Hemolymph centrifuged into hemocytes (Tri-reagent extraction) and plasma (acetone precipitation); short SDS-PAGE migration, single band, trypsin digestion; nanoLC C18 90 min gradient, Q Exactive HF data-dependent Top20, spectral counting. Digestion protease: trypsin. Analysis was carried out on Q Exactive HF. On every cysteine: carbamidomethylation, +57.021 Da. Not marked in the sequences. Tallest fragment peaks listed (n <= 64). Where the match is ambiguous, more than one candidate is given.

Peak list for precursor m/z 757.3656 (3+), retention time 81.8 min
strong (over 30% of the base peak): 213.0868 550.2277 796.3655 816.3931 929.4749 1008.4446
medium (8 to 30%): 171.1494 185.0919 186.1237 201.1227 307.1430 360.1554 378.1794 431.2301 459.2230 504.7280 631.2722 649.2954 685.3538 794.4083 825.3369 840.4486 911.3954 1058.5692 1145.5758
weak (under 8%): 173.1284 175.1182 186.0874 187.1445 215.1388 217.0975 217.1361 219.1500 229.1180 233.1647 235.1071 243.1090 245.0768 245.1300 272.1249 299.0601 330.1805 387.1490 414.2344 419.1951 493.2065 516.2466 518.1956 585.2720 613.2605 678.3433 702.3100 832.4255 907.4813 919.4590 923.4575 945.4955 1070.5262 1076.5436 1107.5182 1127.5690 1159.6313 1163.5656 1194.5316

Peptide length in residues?
Length: 21 residues.

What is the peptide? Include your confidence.
GKLDEAAMIFSVPDFVGDACK, 99%

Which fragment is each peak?
1008.4446 y9, 550.2277 y5, 816.3931 b8, 213.0868 int PD, 929.4749 b9, 796.3655 y7, 360.1554 int PDF, 649.2954 y6, 378.1794 y3, 685.3538 b7, 631.2722 int PDFVGD, 307.1430 y2, 1145.5758 b11-H2O, 201.1227 int LD-CO, 504.7280 y9²⁺, 911.3954 y8, 185.0919 int PD-CO, 431.2301 int FSVP, 186.1237 b2, 459.2230 int VPDF, 235.1071 int FS, 217.0975 int FS-H2O, 1076.5436 b10, 217.1361 int MI-CO, 493.2065 y4, 245.1300 int MI, 414.2344 b4, 229.1180 int LD, 1107.5182 y10, 1194.5316 y11, 1163.5656 b11, 245.0768 int DE, 516.2466 int PDFVG, 387.1490 int DEAA, 272.1249 int EAA, 419.1951 int DFVG